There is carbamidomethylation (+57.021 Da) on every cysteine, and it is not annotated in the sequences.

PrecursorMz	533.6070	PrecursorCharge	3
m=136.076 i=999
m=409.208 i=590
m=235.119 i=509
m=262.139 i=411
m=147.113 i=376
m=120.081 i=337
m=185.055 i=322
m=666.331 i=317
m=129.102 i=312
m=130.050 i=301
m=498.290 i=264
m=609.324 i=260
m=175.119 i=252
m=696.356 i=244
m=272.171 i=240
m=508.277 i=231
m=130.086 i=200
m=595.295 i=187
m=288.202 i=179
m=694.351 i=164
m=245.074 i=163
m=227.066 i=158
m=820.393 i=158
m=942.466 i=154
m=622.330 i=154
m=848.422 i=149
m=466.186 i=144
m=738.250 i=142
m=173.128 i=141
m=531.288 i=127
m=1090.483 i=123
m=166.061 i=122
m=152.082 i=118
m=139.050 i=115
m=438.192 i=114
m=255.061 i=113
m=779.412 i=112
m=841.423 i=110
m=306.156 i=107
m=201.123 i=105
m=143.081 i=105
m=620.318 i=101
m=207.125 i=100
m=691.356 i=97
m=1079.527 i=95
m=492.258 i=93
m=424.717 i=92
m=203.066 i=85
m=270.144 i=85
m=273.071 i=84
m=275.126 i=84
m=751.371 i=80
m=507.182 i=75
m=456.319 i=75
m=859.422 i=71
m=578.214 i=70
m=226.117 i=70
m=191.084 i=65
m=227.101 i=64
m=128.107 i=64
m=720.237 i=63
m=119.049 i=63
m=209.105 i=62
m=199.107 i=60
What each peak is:
175.12: y1
272.17: y2
595.30: y5
666.33: y6
779.41: y7
492.26: b4
620.32: b5
691.36: b6
820.39: b7
152.08: a1
Best match: [+42.0106]-HQALQAEIAGHEPR (prob. 0.35)
Measured neutral mass: 1597.799 Da

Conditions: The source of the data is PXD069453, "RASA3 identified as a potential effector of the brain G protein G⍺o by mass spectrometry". The sample comes from Mus musculus. Sample conditions: material: whole brain lysate immunoprecipitate; treatment: anti-Gαo IP, GDP; dose: 100 µM nucleotide; extract: gel plug in-gel tryptic digest. Peptides were generated by digestion with trypsin. These are HCD spectra acquired on Q Exactive Plus.